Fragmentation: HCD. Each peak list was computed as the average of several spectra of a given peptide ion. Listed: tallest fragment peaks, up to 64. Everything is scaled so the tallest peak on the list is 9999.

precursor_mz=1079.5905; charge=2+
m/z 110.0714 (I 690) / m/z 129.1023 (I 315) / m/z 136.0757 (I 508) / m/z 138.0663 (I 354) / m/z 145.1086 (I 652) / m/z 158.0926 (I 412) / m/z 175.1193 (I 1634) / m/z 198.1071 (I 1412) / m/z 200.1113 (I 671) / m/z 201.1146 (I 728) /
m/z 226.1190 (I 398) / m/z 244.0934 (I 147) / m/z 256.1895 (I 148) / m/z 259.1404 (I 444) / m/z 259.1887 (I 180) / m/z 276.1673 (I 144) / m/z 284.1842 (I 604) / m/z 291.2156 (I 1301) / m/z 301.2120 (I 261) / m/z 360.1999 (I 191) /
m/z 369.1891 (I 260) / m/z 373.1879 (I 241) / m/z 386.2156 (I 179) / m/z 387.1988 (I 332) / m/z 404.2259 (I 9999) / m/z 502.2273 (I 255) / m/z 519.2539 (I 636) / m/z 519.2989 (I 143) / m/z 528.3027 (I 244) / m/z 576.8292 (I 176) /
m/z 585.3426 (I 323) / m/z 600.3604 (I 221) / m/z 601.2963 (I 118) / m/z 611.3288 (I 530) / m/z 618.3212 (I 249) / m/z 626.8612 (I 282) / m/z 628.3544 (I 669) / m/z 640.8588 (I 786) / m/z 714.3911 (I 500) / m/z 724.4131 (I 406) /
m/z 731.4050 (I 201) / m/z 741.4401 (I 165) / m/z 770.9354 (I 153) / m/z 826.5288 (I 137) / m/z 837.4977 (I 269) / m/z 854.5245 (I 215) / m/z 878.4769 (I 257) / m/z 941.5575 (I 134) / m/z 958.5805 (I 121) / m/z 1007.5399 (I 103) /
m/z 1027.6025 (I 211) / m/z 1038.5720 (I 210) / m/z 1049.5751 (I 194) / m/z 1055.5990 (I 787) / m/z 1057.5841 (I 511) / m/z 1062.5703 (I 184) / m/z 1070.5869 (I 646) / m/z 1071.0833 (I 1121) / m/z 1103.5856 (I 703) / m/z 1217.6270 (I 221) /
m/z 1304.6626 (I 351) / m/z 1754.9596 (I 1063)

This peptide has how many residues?
18 residues in total.

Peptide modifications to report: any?
Yes, an iTRAQ 4-plex tag on the N-terminus.

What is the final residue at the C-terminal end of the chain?
Arginine (R).

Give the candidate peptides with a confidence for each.
[+144.1021]-RPTELLSNPQFIVDGATR
Confidence: confident

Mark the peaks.
145.11 -> intact tag | 158.09 -> y1-NH3 | 175.12 -> y1 | 226.12 -> int. PQ | 244.09 -> int. DGA | 259.14 -> y2-NH3 | 276.17 -> y2 | 301.21 -> b1 | 373.19 -> int. PQF | 386.22 -> y4-H2O | 387.20 -> y4-NH3 | 404.23 -> y4 | 502.23 -> y5-NH3 | 519.25 -> y5 | 576.83 -> b9 2+ | 585.34 -> int. PQFIV | 600.36 -> a4 | 601.30 -> y6-NH3 | 611.33 -> b4-NH3 | 618.32 -> y6 | 628.35 -> b4 | 640.86 -> b10 2+ | 714.39 -> b11 2+ | 724.41 -> b5-NH3 | 731.41 -> y7 | 741.44 -> b5 | 770.94 -> b12 2+ | 826.53 -> a6 | 837.50 -> b6-NH3 | 854.52 -> b6 | 878.48 -> y8 | 941.56 -> b7 | 1027.60 -> a8 | 1038.57 -> b8-NH3 | 1055.60 -> b8 | 1070.59 -> precursor-H2O 2+ | 1071.08 -> precursor-NH3 2+ | 1103.59 -> y10 | 1217.63 -> y11 | 1304.66 -> y12 | 1754.96 -> b14

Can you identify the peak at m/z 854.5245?
m/z: 854.5245 | Ion: b6 | Description: the first 6 residues (RPTELL), charge 1+

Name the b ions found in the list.
b1, b4, b5, b6, b7, b8, b9, b10, b11, b12 and b14.

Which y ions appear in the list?
y1, y2, y4, y5, y6, y7, y8, y10, y11 and y12.